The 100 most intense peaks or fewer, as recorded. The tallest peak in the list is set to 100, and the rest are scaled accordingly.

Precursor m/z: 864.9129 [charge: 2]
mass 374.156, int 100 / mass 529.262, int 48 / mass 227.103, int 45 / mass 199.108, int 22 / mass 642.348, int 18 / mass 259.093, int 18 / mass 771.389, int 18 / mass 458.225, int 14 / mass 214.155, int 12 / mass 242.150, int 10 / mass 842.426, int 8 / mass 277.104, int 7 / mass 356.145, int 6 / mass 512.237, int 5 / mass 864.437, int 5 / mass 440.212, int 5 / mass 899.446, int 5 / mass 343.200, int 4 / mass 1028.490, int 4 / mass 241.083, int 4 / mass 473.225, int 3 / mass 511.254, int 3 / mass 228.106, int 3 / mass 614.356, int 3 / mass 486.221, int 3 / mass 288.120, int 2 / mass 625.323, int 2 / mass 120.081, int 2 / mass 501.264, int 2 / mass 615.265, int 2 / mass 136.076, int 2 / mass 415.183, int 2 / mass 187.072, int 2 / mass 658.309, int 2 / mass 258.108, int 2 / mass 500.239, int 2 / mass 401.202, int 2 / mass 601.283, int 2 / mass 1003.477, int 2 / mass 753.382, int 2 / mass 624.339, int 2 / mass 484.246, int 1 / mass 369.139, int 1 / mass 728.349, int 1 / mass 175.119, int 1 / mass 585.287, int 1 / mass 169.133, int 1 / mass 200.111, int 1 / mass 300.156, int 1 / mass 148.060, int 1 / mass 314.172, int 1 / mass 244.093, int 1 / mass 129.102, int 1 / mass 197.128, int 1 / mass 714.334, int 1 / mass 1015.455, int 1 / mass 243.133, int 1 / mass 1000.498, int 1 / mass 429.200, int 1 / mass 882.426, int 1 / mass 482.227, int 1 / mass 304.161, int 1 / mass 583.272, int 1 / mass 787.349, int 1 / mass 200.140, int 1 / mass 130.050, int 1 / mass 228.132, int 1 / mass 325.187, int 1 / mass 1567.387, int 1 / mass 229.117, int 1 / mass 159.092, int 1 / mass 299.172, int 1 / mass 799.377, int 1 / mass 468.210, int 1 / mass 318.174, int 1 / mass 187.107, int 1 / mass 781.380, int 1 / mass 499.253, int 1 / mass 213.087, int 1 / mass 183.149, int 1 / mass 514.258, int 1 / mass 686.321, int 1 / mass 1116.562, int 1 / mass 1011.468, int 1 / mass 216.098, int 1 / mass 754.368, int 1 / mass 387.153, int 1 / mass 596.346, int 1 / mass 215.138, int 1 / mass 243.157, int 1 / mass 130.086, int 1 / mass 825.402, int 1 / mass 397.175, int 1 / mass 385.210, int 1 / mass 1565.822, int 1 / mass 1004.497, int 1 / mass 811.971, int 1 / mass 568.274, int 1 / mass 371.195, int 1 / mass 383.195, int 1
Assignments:
y3	374.156
b5	529.262
int(PE)	227.103
int(PE-28)	199.108
b6	642.348
y2-18	259.093
b7	771.389
b4	458.225
a2	214.155
b2	242.150
b8	842.426
y2	277.104
y3-18	356.145
b4-18	440.212
b9	899.446
b3	343.200
b10	1028.490
y4	473.225
b5-18	511.254
int(PE) isotope	228.106
a6	614.356
int(TDA)	288.120
a5	501.264
int(GELD)	415.183
int(DA)	187.072
int(EAG)	258.108
int(ITDA)	401.202
b7-18	753.382
b6-18	624.339
int(VP-28)	169.133
int(PE-28) isotope	200.111
int(DAI)	300.156
y1	148.060
int(AIE)	314.172
int(VP)	197.128
int(IE)	243.133
a10	1000.498
int(DAIE)	429.200
y1-18	130.050
b3-18	325.187
int(LD)	229.117
int(EAGE)	387.153
int(IT)	215.138
int(AIEA)	385.210
int(IEAG)	371.195
Proposed peptide: (cam)-AITDAIEAGELDVPEE
Match confidence: 0.75
Neutral mass: 1727.811 Da

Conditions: This one is from Verticillium dahliae JR2. Experimental condition: strain: JR2; material: mycelium; medium: simulated xylem medium; time: 2 days; extract: GFP pull-down eluate. Protein digestion was performed with trypsin. Spectra were acquired on Q Exactive HF. Fragment m/z values are singly charged equivalents where a charge could be assigned, and as recorded otherwise.